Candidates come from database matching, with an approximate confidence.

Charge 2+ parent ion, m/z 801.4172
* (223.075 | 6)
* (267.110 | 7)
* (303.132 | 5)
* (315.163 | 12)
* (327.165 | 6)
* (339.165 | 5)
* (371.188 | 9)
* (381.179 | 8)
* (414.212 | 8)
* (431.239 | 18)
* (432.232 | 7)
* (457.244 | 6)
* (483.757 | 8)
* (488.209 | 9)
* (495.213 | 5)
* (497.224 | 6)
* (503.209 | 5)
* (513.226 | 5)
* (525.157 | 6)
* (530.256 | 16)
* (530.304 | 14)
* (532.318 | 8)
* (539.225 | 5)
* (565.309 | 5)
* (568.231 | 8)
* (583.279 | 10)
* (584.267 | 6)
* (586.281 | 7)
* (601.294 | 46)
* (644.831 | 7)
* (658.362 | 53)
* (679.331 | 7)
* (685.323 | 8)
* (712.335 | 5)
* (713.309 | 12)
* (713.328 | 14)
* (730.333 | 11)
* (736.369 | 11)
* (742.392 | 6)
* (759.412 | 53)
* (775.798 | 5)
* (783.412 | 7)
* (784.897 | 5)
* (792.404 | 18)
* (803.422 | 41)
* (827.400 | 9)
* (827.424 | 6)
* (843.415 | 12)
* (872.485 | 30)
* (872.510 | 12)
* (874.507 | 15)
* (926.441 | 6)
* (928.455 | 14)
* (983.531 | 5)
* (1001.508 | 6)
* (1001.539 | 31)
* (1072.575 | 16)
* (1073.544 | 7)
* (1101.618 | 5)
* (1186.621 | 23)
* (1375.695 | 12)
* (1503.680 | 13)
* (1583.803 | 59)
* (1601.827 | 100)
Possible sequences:
1. LNSTNAELTQVQQR	99%
Modifications: none | Chemical formula: C65H112N22O25 | Mass error: +1.8 ppm | Share of listed intensity explained: 60% | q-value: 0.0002 | Neutral mass: 1600.820 Da | Cleavage: one end was not made by the enzyme
Interpreted peaks: 303.132 NST internal, 315.163 b3, 414.212 y3-NH3, 431.239 y3, 457.244 TQVQ internal, 513.226 b5-NH3, 530.256 b5, 530.304 y4, 583.279 b6-H2O, 584.267 b6-NH3, 601.294 b6, 658.362 y5, 679.331 y12-NH3++, 712.335 b7-H2O, 713.309 b7-NH3, 730.333 b7, 736.369 y13-NH3++, 742.392 y6-NH3, 759.412 y6, 792.404 precursor-H2O++, 843.415 b8, 872.485 y7, 926.441 b9-H2O, 983.531 y8-H2O, 1001.539 y8, 1072.575 y9, 1186.621 y10, 1601.827 precursor

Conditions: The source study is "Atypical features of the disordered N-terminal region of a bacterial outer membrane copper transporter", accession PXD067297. The sample derives from Caulobacter vibrioides NA1000. The sample: strain: NA1000; medium: PYE. Digestion: trypsin. MS/MS acquired on timsTOF Pro.